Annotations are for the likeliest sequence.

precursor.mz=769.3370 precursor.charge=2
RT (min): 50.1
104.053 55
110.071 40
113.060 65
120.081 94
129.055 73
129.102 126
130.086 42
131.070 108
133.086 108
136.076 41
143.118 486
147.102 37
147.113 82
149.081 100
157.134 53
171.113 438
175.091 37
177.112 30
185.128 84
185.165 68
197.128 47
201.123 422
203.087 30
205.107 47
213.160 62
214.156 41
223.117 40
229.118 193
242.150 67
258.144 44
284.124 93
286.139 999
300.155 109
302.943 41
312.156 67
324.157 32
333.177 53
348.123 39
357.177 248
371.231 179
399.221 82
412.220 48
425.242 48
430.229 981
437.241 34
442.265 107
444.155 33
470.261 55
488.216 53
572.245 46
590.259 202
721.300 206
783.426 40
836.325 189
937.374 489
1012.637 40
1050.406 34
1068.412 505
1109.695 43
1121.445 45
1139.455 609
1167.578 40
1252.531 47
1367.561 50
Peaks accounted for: M immonium (104.053), y1-H2O (129.102), y1-NH3 (130.086), a2 (143.118), y1 (147.113), int IA-CO (157.134), b2 (171.113), int AM-CO (175.091), int IA (185.128), int LD-CO (201.123), int AM (203.087), int LD (229.118), a3 (258.144), int PGE (284.124), b3 (286.139), int DIA (300.155), y3 (333.177), int MTD (348.123), a4 (371.231), b4 (399.221), y4-H2O (412.220), y4 (430.229), a5 (442.265), int C(cam)PGE (444.155), b5 (470.261), y5-H2O (572.245), y5 (590.259), y6 (721.300), y7 (836.325), y8 (937.374), y9-H2O (1050.406), y9 (1068.412), y10-H2O (1121.445), y10 (1139.455), y11 (1252.531), y12 (1367.561)
Rank 1: GLDIAMTDMC(cam)PGEK
Estimated probability: 0.99
Monoisotopic mass: 1536.6622 Da
Error: -1.8 ppm
Share of listed intensity explained: 81%
Bond coverage: 11 of 13
Organism: Homo sapiens
Measured neutral mass: 1536.659 Da
Residues whose order the peaks leave open: G1-L2, G12-E13

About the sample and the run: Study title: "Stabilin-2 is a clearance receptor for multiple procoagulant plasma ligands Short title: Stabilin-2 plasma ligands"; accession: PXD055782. Sample: Homo sapiens. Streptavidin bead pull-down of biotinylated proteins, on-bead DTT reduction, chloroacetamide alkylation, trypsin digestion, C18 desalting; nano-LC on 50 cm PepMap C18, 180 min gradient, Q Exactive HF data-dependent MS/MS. Experimental condition: material: cultured cells incubated with human plasma; treatment: human plasma and biotin (TurboID proximity labeling); extract: streptavidin pull-down of biotinylated proteins. The proteins underwent trypsin digestion. For these spectra the fragmentation method was HCD.